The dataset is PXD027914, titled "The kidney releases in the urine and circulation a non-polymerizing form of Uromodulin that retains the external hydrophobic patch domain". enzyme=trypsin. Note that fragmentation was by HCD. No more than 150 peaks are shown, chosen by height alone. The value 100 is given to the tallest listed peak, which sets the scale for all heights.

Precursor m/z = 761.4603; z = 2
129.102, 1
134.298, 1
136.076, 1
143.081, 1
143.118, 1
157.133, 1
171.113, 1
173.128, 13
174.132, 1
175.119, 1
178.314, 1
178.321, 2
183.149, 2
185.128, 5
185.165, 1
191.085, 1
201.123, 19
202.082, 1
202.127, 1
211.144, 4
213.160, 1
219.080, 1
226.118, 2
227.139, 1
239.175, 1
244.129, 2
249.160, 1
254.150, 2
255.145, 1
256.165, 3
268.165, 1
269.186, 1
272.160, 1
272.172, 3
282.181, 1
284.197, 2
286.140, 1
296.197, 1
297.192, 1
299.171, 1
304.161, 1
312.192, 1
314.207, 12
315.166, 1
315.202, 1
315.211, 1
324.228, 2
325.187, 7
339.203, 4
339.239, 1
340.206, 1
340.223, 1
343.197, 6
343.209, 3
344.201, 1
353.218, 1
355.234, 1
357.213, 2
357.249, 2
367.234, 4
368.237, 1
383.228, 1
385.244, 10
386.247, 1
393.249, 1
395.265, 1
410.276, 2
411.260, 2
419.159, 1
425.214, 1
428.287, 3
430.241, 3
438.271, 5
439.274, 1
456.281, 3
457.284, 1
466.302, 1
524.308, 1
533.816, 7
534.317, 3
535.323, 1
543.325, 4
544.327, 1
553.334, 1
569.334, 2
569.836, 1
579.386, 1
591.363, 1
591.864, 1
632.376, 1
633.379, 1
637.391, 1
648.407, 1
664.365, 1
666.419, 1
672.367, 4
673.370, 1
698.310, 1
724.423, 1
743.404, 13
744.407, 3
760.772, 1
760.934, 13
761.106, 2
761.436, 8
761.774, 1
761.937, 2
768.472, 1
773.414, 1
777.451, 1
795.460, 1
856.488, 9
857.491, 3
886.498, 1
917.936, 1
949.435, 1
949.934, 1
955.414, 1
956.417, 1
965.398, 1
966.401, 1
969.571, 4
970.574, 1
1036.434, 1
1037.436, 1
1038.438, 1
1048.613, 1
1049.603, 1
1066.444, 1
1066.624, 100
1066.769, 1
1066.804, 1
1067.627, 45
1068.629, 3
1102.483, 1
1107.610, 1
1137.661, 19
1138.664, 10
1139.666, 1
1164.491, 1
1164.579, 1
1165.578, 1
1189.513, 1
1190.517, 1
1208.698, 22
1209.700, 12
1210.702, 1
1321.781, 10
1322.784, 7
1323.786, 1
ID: TVIAAPLIAELSAPR, probability 0.90
PTMs: none
Elemental formula: C69H120N18O20
Mass error: +8.8 ppm
Share of listed intensity explained: 81%
Bond coverage: 13 of 14
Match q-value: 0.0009
Order not shown by the fragments: T1-V2
Fragment matches: 143.08 -> int(AA), 157.13 -> int(IA-CO), 173.13 -> a2, 174.13 -> a2 iso1, 175.12 -> y1, 183.15 -> int(PL-CO), 185.13 -> int(IA), 185.17 -> int(VI-CO), 201.12 -> b2, 202.13 -> b2 iso1, 211.14 -> int(PL), 213.16 -> int(VI), 254.15 -> int(LSA-H2O), 255.15 -> y2-NH3, 256.17 -> int(IAA), 272.16 -> int(LSA), 272.17 -> y2, 282.18 -> int(APL), 284.20 -> int(VIA), 296.20 -> b3-H2O, 314.21 -> b3, 315.21 -> b3 iso1, 324.23 -> int(PLI), 343.21 -> y3, 353.22 -> int(IAAP), 355.23 -> int(VIAA), 357.25 -> a4, 367.23 -> b4-H2O, 368.24 -> b4-H2O iso1, 385.24 -> b4, 386.25 -> b4 iso1, 395.27 -> int(APLI), 428.29 -> a5, 430.24 -> y4, 438.27 -> b5-H2O, 439.27 -> b5-H2O iso1, 456.28 -> b5, 457.28 -> b5 iso1, 524.31 -> int(PLIAE), 533.82 -> y10++, 534.32 -> y10++ iso1, 543.33 -> y5, 544.33 -> y5 iso1, 553.33 -> b6, 569.33 -> y11++, 569.84 -> y11++ iso1, 637.39 -> int(PLIAEL), 648.41 -> b7-H2O, 666.42 -> b7, 672.37 -> y6, 673.37 -> y6 iso1, 743.40 -> y7, 744.41 -> y7 iso1, 856.49 -> y8, 857.49 -> y8 iso1, 969.57 -> y9, 970.57 -> y9 iso1, 1048.61 -> y10-H2O, 1049.60 -> y10-NH3, 1066.62 -> y10, 1067.63 -> y10 iso1, 1068.63 -> y10 iso2, 1137.66 -> y11, 1138.66 -> y11 iso1, 1139.67 -> y11 iso2, 1208.70 -> y12, 1209.70 -> y12 iso1, 1210.70 -> y12 iso2, 1321.78 -> y13, 1322.78 -> y13 iso1, 1323.79 -> y13 iso2